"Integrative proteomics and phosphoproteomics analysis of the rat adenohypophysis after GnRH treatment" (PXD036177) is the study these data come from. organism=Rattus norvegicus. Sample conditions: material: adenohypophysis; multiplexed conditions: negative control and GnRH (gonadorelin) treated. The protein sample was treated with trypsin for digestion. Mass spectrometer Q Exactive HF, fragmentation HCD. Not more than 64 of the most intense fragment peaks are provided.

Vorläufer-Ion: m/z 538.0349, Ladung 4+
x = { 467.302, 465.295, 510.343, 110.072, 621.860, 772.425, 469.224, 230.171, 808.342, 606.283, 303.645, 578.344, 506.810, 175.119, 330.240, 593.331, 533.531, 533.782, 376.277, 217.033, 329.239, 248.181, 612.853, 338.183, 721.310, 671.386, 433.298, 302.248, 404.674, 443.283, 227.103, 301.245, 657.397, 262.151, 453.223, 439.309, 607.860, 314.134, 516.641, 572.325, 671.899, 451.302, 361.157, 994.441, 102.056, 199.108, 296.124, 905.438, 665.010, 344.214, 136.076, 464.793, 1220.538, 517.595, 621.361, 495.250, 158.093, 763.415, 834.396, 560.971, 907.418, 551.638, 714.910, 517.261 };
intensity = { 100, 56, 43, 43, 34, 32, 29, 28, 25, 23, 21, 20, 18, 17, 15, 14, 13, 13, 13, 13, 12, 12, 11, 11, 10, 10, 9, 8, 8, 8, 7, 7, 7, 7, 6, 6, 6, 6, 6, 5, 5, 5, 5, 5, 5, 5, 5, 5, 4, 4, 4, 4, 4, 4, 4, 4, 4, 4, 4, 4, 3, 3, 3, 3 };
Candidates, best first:
- [+229.1629]-NVEK[+229.1629]PESVSDHMYR [0.99]
Modifications: a TMT 6/10/11-plex tag on the N-terminus and a TMT 6/10/11-plex tag on K4 | Theoretical neutral mass: 2148.1039 Da | Mass error: +3.0 ppm | Matched intensity: 57% | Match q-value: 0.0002 | Observed mass: 2148.110 Da
What each peak is: 102.056 [imm E]; 110.072 [imm H]; 136.076 [imm Y]; 158.093 [y1-NH3]; 175.119 [y1]; 199.108 [int PE-CO]; 227.103 [int PE]; 230.171 [tag ion]; 296.124 [int PES-H2O]; 303.645 [y4++]; 314.134 [int PES]; 338.183 [y2]; 344.214 [b1]; 361.157 [y5++]; 404.674 [y6++]; 443.283 [b2]; 465.295 [b4++]; 469.224 [y3]; 533.531 [p-H2O++++]; 533.782 [p-NH3++++]; 560.971 [b11+++]; 572.325 [b3]; 578.344 [b6++]; 606.283 [y4]; 612.853 [b7-H2O++]; 621.860 [b7++]; 714.910 [b9++]; 721.310 [y5]; 763.415 [b10-H2O++]; 772.425 [b10++]; 808.342 [y6]; 907.418 [y7]; 994.441 [y8]; 1220.538 [y10]